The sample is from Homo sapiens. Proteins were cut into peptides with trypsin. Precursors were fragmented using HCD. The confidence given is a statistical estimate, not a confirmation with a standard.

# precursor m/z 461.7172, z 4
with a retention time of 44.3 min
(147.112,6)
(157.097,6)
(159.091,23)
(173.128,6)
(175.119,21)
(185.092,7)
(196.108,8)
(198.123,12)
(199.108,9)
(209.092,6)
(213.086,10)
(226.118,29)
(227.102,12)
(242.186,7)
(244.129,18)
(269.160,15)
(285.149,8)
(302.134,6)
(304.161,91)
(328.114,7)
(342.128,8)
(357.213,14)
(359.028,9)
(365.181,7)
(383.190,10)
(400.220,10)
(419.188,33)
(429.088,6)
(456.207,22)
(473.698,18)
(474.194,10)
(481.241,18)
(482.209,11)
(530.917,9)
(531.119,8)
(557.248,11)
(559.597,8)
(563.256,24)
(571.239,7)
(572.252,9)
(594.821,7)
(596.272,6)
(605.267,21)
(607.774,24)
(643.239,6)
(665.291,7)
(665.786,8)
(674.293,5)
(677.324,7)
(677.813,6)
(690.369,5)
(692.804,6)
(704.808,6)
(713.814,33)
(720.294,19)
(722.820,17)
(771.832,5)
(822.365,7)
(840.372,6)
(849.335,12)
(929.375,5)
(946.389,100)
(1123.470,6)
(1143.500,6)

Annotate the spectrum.
157.097 is b1 | 159.091 is Imm-W | 175.119 is y1 | 185.092 is internal DP-CO | 199.108 is internal PE-CO | 209.092 is internal PE-H2O | 213.086 is internal DP | 227.102 is internal PE | 244.129 is internal KD | 304.161 is y2 | 328.114 is internal DPD | 342.128 is internal PED | 383.190 is b3-NH3 | 400.220 is b3 | 419.188 is y3 | 456.207 is internal KDPD | 473.698 is y7++ | 557.248 is b14+++ | 563.256 is y14+++ | 572.252 is y9-H2O++ | 605.267 is y4 | 607.774 is y10-H2O++ | 643.239 is internal PEDWD | 665.291 is y11-H2O++ | 665.786 is y11-NH3++ | 674.293 is y11++ | 713.814 is y12-H2O++ | 720.294 is y5 | 722.820 is y12++ | 849.335 is y6 | 946.389 is y7 | 1143.500 is y9-H2O

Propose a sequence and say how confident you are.
[Carbamyl]-IKDPDASKPEDWDER
How sure: confident
Competing matches: -